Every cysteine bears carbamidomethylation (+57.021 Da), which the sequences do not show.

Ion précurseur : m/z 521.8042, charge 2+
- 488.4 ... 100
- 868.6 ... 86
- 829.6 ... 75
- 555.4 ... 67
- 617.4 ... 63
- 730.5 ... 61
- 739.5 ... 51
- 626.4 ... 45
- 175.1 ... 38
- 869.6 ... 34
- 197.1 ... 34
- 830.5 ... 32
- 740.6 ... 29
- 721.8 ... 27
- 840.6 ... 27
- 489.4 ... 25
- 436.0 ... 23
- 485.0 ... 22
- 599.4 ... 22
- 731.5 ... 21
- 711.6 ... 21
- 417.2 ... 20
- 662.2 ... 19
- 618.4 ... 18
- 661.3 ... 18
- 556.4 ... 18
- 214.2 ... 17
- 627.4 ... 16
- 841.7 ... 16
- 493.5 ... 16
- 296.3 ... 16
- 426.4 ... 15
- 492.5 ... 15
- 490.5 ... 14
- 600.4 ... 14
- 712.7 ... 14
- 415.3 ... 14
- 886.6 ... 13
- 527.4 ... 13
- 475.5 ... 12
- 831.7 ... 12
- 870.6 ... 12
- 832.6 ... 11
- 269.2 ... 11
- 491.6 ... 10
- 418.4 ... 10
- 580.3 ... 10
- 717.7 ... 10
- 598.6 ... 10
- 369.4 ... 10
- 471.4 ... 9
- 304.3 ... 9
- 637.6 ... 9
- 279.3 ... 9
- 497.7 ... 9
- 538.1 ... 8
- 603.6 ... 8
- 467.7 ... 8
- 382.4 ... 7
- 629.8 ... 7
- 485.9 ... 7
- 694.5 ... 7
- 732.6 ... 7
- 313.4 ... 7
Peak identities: 175.1 -> y1, 304.3 -> y2, 417.2 -> y3, 488.4 -> y4, 617.4 -> y5, 730.5 -> y6, 829.6 -> y7, 415.3 -> y7(2+), 493.5 -> y8(2+), 214.2 -> b2, 313.4 -> b3, 555.4 -> b5, 626.4 -> b6, 739.5 -> b7, 868.6 -> b8, 599.4 -> y5-H2O, 197.1 -> b2-NH3, 296.3 -> b3-NH3, 527.4 -> a5, 489.4 -> y4 iso1, 556.4 -> b5 iso1, 618.4 -> y5 iso1, 627.4 -> b6 iso1, 731.5 -> y6 iso1, 740.6 -> b7 iso1, 830.5 -> y7 iso1, 869.6 -> b8 iso1
Assignment: GRVLEALER
Confidence in the match: 0.99
Other contenders: none found
PTMs: none | Bond coverage: 8 of 8 | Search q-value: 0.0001 | From protein: hexokinase (HK3, A0A8V0Y5M6) | Residues whose order the peaks leave open: none

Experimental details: The origin of the sample is Gallus gallus. Sample details: material: spermatozoa. Cleaved with trypsin. Run on LTQ Orbitrap Velos. Fragment masses are of low resolution, good to about 0.5 m/z.